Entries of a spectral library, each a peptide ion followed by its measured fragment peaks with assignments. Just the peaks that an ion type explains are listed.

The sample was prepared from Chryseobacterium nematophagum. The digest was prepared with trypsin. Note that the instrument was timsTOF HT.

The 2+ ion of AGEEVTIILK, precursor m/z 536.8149
(259.091, 57) = int EE
(260.194, 165) = y2
(316.112, 97) = int GEE
(328.221, 122) = int TII
(373.278, 152) = y3
(387.148, 151) = b4
(486.213, 65) = b5
(486.365, 289) = y4
(569.247, 47) = b6-H2O
(587.265, 76) = b6
(587.414, 725) = y5
(682.339, 119) = b7-H2O
(686.483, 496) = y6
(700.357, 75) = b7
(797.517, 162) = y7-H2O
(813.440, 50) = b8
(815.526, 999) = y7
(926.549, 97) = y8-H2O
(944.566, 167) = y8
(1001.600, 358) = y9
Certainty: near certain

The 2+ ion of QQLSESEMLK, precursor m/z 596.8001
(240.100, 54) = b2-NH3
(260.196, 56) = y2
(346.122, 27) = int ESE
(352.192, 52) = b3-H2O
(391.238, 55) = y3
(433.153, 49) = int SESE
(440.215, 42) = b4-NH3
(468.739, 36) = y8²⁺
(520.278, 68) = y4
(568.279, 66) = b5-H2O
(607.314, 266) = y5
(655.307, 44) = b6-H2O
(718.344, 73) = y6-H2O
(736.352, 416) = y6
(784.347, 348) = b7-H2O
(805.376, 44) = y7-H2O
(806.363, 37) = y7-NH3
(823.388, 999) = y7
(915.390, 225) = b8-H2O
(918.459, 47) = y8-H2O
(936.468, 564) = y8
(1028.478, 79) = b9-H2O
(1064.530, 55) = y9
Certainty: near certain

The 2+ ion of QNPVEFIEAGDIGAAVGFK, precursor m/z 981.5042
(351.206, 50) = y3
(422.203, 80) = b4-NH3
(450.265, 33) = y4
(521.308, 80) = y5
(551.252, 137) = b5-NH3
(568.269, 147) = b5
(592.348, 46) = y6
(649.365, 163) = y7
(698.311, 80) = b6-NH3
(715.339, 195) = b6
(762.463, 30) = y8
(800.428, 43) = a7
(811.402, 53) = b7-NH3
(828.420, 95) = b7
(877.473, 33) = y9
(934.498, 300) = y10
(940.443, 58) = b8-NH3
(957.467, 86) = b8
(1005.536, 116) = y11
(1011.471, 38) = b9-NH3
(1028.510, 41) = b9
(1134.578, 319) = y12
(1247.668, 124) = y13
(1394.737, 46) = y14
(1441.694, 42) = b14
(1523.760, 65) = y15
(1701.863, 33) = y17-H2O
(1719.896, 550) = y17
(1961.996, 999) = parent
Certainty: near certain

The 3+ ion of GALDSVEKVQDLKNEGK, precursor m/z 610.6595
(229.117, 23) = int LD
(315.163, 27) = y3-H2O
(447.220, 109) = y4
(558.289, 18) = y5-NH3
(575.313, 63) = y5
(579.828, 108) = y10²⁺
(591.652, 30) = y16³⁺
(635.354, 34) = y11-H2O²⁺
(688.403, 107) = y6
(728.887, 21) = y13-NH3²⁺
(785.913, 48) = y14-H2O²⁺
(786.405, 107) = y7-NH3
(803.421, 90) = y7
(899.483, 41) = b9
(914.465, 39) = y8-NH3
(931.487, 79) = y8
(1012.543, 18) = y9-H2O
(1030.549, 90) = y9
(1158.651, 58) = y10
(1269.664, 74) = y11-H2O
(1287.688, 247) = y11
(1386.760, 197) = y12
(1473.795, 635) = y13
(1588.822, 999) = y14
(1701.908, 540) = y15
(1772.943, 59) = y16
(1829.959, 395) = parent
Certainty: near certain